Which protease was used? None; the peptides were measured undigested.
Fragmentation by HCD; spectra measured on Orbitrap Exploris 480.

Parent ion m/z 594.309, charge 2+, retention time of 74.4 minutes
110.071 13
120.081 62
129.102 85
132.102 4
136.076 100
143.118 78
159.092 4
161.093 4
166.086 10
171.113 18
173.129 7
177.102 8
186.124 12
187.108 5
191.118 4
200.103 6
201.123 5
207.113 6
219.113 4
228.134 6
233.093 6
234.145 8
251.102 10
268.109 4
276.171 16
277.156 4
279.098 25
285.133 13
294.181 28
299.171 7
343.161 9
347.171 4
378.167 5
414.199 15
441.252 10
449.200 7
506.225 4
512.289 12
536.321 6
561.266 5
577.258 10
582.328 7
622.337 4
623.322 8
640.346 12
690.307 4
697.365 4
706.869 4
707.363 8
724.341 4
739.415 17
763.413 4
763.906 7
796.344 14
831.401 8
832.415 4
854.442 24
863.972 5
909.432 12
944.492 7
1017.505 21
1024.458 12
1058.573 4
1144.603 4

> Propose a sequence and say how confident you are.
GLYDVQAFKF
Confidence in the match: confident

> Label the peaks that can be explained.
imm. F at 120.081; imm. Y at 136.076; a2 at 143.118; y1 at 166.086; b2 at 171.113; internal AF-CO at 191.118; internal QA at 200.103; internal AF at 219.113; internal VQ at 228.134; internal YD-CO at 251.102; y2-H2O at 276.171; y2-NH3 at 277.156; internal YD at 279.098; y2 at 294.181; internal VQA at 299.171; internal DVQ at 343.161; internal QAF at 347.171; internal YDV at 378.167; internal DVQA at 414.199; y3 at 441.252; b4 at 449.200; internal YDVQ at 506.225; y4 at 512.289; y5-NH3 at 623.322; y5 at 640.346; y6 at 739.415; y7 at 854.442; y8 at 1017.505

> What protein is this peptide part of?
Uridine 5'-monophosphate synthase (UMPS, P11172, Homo sapiens), residues 14 to 23.